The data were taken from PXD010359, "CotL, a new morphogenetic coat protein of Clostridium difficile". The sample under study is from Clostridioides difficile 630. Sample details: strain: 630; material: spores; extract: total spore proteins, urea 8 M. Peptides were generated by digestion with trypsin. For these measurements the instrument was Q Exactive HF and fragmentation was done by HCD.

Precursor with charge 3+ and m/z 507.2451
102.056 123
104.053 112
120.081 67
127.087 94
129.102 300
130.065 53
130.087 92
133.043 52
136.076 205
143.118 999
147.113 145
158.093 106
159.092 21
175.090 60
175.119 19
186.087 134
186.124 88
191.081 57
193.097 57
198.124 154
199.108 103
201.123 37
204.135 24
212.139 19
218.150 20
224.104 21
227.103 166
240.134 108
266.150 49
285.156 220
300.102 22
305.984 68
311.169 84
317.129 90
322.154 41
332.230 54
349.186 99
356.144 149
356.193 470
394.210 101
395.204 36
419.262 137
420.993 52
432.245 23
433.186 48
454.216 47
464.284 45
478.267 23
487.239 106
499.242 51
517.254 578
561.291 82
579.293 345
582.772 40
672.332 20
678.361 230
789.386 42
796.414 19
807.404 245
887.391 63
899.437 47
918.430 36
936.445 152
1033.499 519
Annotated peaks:
y1 +K: 147.113
y3 +GK: 332.230
y4 +S: 419.262
y5 +C(cam): 579.293
y6 +V: 678.361
y7 +E: 807.404
y8 +E: 936.445
y9 +P: 1033.499
y9^2: 517.254
y10^2 +M: 582.772
b2 +(cam)-LN: 285.156
b3 +A: 356.193
b4 +M: 487.239
y1-H2O: 129.102
y1-NH3: 130.087
y7-H2O: 789.386
y7-H2O^2: 395.204
y8-H2O: 918.430
a1: 143.118
NA-CO internal: 158.093
NA internal: 186.087
GK internal: 186.124
PE-CO internal: 199.108
PE internal: 227.103
NAM internal: 317.129
PEE internal: 356.144
C(cam)SGK internal: 433.186
Imm-E: 102.056
Imm-M: 104.053
Imm-C(cam): 133.043
Peptide: (cam)-LNAMPEEVC(cam)SGKK - leaning, 75%; another sequence or form - doubtful, 25%